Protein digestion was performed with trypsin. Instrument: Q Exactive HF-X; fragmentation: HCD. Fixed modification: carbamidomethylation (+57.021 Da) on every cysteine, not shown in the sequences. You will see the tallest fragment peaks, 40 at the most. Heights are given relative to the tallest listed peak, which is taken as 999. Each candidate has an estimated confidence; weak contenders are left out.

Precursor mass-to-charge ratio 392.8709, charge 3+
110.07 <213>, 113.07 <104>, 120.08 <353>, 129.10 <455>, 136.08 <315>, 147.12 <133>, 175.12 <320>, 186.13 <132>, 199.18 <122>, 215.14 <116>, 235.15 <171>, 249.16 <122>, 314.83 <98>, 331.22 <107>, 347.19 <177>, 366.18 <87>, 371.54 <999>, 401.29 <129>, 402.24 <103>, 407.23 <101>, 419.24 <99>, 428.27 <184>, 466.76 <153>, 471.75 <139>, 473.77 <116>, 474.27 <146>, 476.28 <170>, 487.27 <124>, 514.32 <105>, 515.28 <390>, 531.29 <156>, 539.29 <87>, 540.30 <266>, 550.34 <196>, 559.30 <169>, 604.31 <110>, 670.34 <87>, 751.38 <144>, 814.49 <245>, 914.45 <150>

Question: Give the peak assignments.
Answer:
* 120.08 = imm F
* 175.12 = y1
* 371.54 = p-CH4SO³⁺
* 402.24 = y6²⁺
* 419.24 = y3
* 466.76 = y7²⁺

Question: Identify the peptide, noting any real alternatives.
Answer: M(ox)PEVERPFR
Probability: 99%

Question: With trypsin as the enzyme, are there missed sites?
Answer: Zero.

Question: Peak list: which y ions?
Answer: y1, y3, y6 and y7.

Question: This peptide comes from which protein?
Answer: Amino acid permease (tyrP, A0A2R8A3L9, Carnobacterium divergens), residues 389 to 397; number of other genes with the same peptide: 1.

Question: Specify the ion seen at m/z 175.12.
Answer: m/z 175.12 is due to y1, that is, the last residue (R), charge 1+.